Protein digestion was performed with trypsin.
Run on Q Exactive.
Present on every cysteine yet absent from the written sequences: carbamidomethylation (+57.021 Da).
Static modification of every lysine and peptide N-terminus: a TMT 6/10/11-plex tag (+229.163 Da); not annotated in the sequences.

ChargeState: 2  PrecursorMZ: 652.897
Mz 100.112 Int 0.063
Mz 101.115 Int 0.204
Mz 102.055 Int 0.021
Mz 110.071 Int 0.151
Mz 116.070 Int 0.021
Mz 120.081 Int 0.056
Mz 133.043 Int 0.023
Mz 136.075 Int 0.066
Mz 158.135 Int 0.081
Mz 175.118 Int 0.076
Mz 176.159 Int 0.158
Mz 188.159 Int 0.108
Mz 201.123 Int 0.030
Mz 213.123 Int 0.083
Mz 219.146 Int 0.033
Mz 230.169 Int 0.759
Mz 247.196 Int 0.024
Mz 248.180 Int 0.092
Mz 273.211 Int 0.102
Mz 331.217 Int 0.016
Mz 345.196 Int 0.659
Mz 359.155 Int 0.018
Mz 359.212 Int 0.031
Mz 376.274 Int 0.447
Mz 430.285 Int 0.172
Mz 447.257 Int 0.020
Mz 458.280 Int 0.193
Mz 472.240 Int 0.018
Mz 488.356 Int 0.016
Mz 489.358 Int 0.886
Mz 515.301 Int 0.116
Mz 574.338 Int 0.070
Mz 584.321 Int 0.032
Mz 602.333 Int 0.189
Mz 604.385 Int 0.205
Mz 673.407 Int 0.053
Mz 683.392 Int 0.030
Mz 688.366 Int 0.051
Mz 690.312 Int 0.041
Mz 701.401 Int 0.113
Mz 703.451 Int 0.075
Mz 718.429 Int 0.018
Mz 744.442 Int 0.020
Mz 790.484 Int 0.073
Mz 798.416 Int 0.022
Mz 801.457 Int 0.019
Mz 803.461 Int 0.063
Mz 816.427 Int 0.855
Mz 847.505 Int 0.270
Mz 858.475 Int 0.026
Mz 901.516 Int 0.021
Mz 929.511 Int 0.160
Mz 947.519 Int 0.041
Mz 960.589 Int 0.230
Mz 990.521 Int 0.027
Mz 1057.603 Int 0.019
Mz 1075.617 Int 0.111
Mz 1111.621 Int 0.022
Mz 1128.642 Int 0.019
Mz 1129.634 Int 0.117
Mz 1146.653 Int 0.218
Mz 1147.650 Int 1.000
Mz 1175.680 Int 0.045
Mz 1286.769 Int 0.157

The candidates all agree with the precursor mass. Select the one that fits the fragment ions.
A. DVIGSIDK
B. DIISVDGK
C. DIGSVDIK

Answer C: DIGSVDIK. b and y ions matched: 6 for A, 6 for B and 14 for C.

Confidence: secure, 99%
What each peak is: 376.27: y1 | 489.36: y2 | 604.39: y3 | 703.45: y4 | 790.48: y5 | 847.51: y6 | 960.59: y7 | 345.20: b1 | 458.28: b2 | 515.30: b3 | 602.33: b4 | 701.40: b5 | 816.43: b6 | 929.51: b7 | 584.32: b4-H2O | 683.39: b5-H2O | 798.42: b6-H2O | 430.29: a2 | 574.34: a4 | 673.41: a5 | 901.52: a7 | 359.16: internal-GSVD | 230.17: whole tag